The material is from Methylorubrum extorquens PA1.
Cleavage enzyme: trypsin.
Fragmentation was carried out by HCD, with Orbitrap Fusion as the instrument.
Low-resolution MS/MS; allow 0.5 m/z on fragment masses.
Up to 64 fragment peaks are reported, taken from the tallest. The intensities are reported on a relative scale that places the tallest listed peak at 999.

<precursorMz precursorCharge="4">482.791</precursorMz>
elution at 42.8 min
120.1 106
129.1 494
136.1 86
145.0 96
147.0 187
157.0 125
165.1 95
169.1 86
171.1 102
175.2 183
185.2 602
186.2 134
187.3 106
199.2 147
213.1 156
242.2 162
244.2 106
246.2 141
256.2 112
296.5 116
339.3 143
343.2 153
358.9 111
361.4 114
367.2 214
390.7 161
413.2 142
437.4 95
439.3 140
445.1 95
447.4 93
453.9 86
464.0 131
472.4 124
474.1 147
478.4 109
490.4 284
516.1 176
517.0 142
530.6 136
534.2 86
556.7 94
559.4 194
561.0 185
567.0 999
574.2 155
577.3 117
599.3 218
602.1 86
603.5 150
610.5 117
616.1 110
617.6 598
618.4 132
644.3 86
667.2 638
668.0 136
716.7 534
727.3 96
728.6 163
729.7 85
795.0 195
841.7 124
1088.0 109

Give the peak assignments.
y1 147.0
y2 246.2
y5 559.4
y10++ 574.2
y11++ 617.6
y12++ 667.2
y12+++ 445.1
y13++ 716.7
b2 213.1
y1-H2O 129.1
a2 185.2

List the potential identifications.
VLQGVVVSDKTDKTIVVK
Chance of being right: 99%
Lower-ranked matches: n/a

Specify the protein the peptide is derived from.
Small ribosomal subunit protein uS17 (rpsQ, A9W4R0), residues 5 to 22.

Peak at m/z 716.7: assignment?
At m/z 716.7: y13++, corresponding to the last 13 residues (VVSDKTDKTIVVK), charge 2+.